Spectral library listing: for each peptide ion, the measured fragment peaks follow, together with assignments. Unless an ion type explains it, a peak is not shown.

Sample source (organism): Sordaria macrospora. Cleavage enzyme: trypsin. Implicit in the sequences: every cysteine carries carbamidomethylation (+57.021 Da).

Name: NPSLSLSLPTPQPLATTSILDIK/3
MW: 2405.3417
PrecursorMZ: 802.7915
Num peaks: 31
181.097 4 internal-PT-H2O
183.149 13 internal-LP-CO
198.123 6 internal-PQ-CO
199.108 4 internal-PT
201.124 3 internal-SL
211.143 7 internal-LP
212.102 7 b2
226.118 37 internal-PQ
260.197 8 y2
281.124 5 b3-H2O
282.182 4 internal-PLA
383.229 3 internal-PLAT
394.208 7 b4-H2O
424.217 4 internal-PTPQ
488.305 2 y4
499.253 5 b5
594.324 6 b6-H2O
595.317 5 b6-NH3
681.357 17 b7-H2O
688.428 3 y6
699.368 7 b7
789.465 7 y7
794.439 16 b8-H2O
812.449 5 b8
890.515 17 y8
961.550 28 y9
1074.624 5 y10
1153.662 4 y11-H2O
1171.690 100 y11
1282.705 4 y12-NH3
1396.799 4 y13
Match confidence: 0.99

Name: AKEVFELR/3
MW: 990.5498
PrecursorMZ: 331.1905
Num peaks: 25
72.081 15 immonium V
84.045 8 immonium E-H2O
84.081 18 immonium K-NH3
86.097 7 immonium L/I
102.055 13 immonium E
120.081 100 immonium F
158.092 11 y1-NH3
175.119 25 y1
183.113 6 b2-NH3
200.139 9 b2
229.118 2 internal-EV
249.121 2 internal-FE-CO
271.177 4 y2-NH3
277.119 1 internal-FE
288.203 57 y2
311.169 5 b3-H2O
329.181 8 b3
357.212 4 internal-KEV
399.234 28 y3-H2O
400.255 2 a4
410.239 1 b4-H2O
417.245 49 y3
428.247 17 b4
564.314 9 y4
792.423 2 y6
Match confidence: 0.99

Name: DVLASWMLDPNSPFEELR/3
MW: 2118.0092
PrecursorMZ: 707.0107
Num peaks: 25
159.091 7 immonium W
175.119 4 y1
185.127 3 internal-LA
187.108 41 a2
212.103 15 internal-PN
215.102 32 b2
274.120 10 internal-SW
288.203 14 y2
299.136 12 internal-PNS
318.124 5 internal-WM
327.146 4 internal-ASW-H2O
328.186 22 b3
345.154 3 internal-ASW
360.160 4 internal-MLD
399.221 5 b4
405.161 5 internal-SWM
468.244 3 b5-H2O
546.288 6 y4
693.353 24 y5
790.408 86 y6
877.441 35 y7
991.486 7 y8
1071.513 16 y9-NH3
1088.539 100 y9
1203.553 10 y10
Match confidence: 0.99